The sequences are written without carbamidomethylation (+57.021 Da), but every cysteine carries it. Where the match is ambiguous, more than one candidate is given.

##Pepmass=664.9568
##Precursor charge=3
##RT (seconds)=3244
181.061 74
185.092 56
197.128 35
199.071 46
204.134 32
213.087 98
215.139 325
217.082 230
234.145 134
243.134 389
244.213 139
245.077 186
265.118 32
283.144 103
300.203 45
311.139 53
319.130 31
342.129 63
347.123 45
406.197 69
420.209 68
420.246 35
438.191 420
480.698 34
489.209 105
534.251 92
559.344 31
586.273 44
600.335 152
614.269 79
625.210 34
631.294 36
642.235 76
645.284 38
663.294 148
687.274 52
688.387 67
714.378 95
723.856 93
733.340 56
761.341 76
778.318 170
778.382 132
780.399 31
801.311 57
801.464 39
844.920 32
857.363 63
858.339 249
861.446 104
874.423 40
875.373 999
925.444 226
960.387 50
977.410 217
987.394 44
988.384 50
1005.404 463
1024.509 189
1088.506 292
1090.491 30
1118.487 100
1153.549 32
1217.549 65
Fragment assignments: 234.145 y2 | 420.209 y4 | 534.251 y5 | 663.294 y6 | 778.318 y7 | 875.373 y8 | 438.191 y8²⁺ | 245.077 b2 | 687.274 b6 | 801.311 b7 | 858.339 b8 | 1005.404 b9 | 1118.487 b10 | 645.284 y6-H2O | 857.363 y8-H2O | 987.394 b9-H2O | 988.384 b9-NH3 | 217.082 a2 | 977.410 a9 | 1090.491 a10 | 185.092 internal PD-CO | 213.087 internal PD | 342.129 internal PDE | 642.235 internal PDENGE
Top candidate: DEFGTHNGFIPDENGESK
Assignment confidence: 0.99
Alternatives: n/a
Molecular formula: C85H121N23O33
Matched intensity: 53%
Bonds covered: 11 of 17
Apparently also in the isolation window: LEYFNPM(ox)SSVK [z=2] - 243.134 b2 | 406.197 b3 | 420.246 y4 | 925.444 y8 | 1088.506 y9 | 1217.549 y10

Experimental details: The sample was obtained from Entamoeba histolytica HM-1:IMSS. Recorded for this sample: strain: HM-1:IMSS; material: trophozoites; genotype: empty vector (pEhEx-HA mock); treatment: DSP crosslinking; medium: BIS medium; extract: anti-HA co-immunoprecipitation eluate. Enzymatic digestion was performed using trypsin. The instrument used was Orbitrap Fusion Lumos.